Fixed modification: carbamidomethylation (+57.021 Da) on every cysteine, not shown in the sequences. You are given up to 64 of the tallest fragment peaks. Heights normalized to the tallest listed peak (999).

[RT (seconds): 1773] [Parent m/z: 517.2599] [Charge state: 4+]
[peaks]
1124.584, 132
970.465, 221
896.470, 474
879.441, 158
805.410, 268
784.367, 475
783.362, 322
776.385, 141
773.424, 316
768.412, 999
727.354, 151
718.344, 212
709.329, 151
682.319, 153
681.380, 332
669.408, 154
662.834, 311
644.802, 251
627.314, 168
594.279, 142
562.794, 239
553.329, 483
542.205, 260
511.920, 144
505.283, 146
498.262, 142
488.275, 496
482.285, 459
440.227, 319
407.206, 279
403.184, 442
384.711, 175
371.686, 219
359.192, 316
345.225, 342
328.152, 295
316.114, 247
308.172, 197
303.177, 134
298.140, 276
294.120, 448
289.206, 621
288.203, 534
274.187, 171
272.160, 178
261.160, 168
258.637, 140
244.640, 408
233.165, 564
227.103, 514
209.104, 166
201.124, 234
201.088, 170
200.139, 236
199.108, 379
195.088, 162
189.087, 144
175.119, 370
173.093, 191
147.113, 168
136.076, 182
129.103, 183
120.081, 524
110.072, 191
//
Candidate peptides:
1) HAHGLPEAEDLQSQAHAVR, 99%
Monoisotopic mass: 2065.0089 Da
Mass error: +0.7 ppm
Bond coverage: 15 of 18
Observed mass: 2065.010 Da
Matched peaks: 175.119 (y1 +R); 274.187 (y2 +V); 345.225 (y3 +A); 482.285 (y4 +H); 681.380 (y6 +QA); 768.412 (y7 +S); 384.711 (y7^2+); 896.470 (y8 +Q); 505.283 (y9^2+ +L); 1124.584 (y10 +D); 562.794 (y10^2+); 627.314 (y11^2+ +E); 662.834 (y12^2+ +A); 727.354 (y13^2+ +E); 209.104 (b2 +HA); 403.184 (b4 +HG); 258.637 (b5^2+ +L); 371.686 (b7^2+ +PE); 407.206 (b8^2+ +A); 879.441 (y8-NH3); 440.227 (y8-NH3^2+); 718.344 (y13-H2O^2+); 328.152 (b3-H2O); 498.262 (b5-H2O); 784.367 (b15-NH3^2+); 173.093 (EA-CO internal); 195.088 (HG internal); 199.108 (PE-CO internal); 201.088 (EA internal); 227.103 (PE internal); 298.140 (PEA internal); 308.172 (HGL internal); 316.114 (AED internal); 110.072 (imm(H))

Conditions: The specimen is from Moorella thermoacetica ATCC 39073. Recorded for this sample: strain: ATCC 39073. Protein digestion was performed with trypsin. Fragmentation by HCD; spectra measured on Orbitrap Fusion Lumos.